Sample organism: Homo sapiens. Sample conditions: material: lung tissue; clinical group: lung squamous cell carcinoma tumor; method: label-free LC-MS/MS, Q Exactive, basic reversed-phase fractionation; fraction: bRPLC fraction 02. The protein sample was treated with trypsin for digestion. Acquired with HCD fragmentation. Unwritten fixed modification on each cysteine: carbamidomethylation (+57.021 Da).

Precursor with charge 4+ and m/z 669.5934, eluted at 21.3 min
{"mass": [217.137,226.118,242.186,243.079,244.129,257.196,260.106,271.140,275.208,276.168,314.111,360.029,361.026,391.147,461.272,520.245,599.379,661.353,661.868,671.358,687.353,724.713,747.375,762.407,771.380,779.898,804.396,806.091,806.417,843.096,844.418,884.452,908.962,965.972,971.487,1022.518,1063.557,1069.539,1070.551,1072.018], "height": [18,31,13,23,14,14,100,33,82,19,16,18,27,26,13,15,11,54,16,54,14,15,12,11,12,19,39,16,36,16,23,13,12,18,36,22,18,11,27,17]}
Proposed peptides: {"MQMLKLDKENALDRAEQAEADKK": "50%", "MQMLKLDKENAIDRAEQAEADKK": "50%"}
Mass alone cannot separate the I and L versions.
Ions assigned (first sequence): y2 (275.208); y4 (461.272); y6 (661.353); y12++ (687.353); y14++ (779.898); y15++ (844.418); y17++ (965.972); y18++ (1022.518); y19+++ (724.713); y20+++ (762.407); y21+++ (806.091); b2 (260.106); b3 (391.147); y2-H2O (257.196); y14-NH3++ (771.380); b2-NH3 (243.079); internal-LK (242.186); internal-DK (244.129)